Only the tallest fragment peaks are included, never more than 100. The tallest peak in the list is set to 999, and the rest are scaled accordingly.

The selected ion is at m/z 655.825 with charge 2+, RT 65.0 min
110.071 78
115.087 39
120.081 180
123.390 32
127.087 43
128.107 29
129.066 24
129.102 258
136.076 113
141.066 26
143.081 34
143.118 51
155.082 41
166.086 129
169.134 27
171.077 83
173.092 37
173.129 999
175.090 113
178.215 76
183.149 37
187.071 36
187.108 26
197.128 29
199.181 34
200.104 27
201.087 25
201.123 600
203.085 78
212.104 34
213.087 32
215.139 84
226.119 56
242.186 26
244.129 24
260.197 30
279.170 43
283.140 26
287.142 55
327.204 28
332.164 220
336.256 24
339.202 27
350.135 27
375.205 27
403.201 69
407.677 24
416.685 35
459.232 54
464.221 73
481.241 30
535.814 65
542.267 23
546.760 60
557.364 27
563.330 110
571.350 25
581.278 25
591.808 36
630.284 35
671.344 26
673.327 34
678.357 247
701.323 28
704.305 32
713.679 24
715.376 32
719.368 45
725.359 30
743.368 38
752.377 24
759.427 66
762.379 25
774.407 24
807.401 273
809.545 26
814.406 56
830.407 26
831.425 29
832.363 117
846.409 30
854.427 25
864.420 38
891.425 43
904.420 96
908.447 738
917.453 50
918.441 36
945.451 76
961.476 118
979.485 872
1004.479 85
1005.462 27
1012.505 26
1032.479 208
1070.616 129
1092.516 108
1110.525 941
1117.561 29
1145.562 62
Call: SIMATEDRQLF
ID confidence: near certain
Modifications: none; Protein: Carbamoyl-phosphate synthase [ammonia], mitochondrial (CPS1, P31327); Protein's organism: Homo sapiens; Stretches of unproven order: S1-I2
Peak annotations: a2 at 173.129 | y9 at 1110.525 | y8 at 979.485 | y7 at 908.447 | b2 at 201.123 | y6 at 807.401 | y5 at 678.357 | b3 at 332.164 | b9 at 1032.479 | imm. F at 120.081 | y1 at 166.086 | y8-H2O at 961.476 | int(MA-CO) at 175.090 | y4 at 563.330 | y9-H2O at 1092.516 | b8 at 904.420 | a9 at 1004.479 | int(MA) at 203.085 | b4 at 403.201 | b10 at 1145.562 | y9-H2O(2+) at 546.760 | y7-NH3 at 891.425 | y2 at 279.170 | int(AT-H2O) at 155.082 | int(AT) at 173.092 | y8-H2O(2+) at 481.241 | a10 at 1117.561 | a4 at 375.205

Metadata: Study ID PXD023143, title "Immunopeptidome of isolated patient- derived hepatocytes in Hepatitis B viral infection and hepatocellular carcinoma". Biological source: Homo sapiens. These are peptides measured without any protease digest. Note that the data were acquired on Orbitrap Fusion Lumos with HCD fragmentation.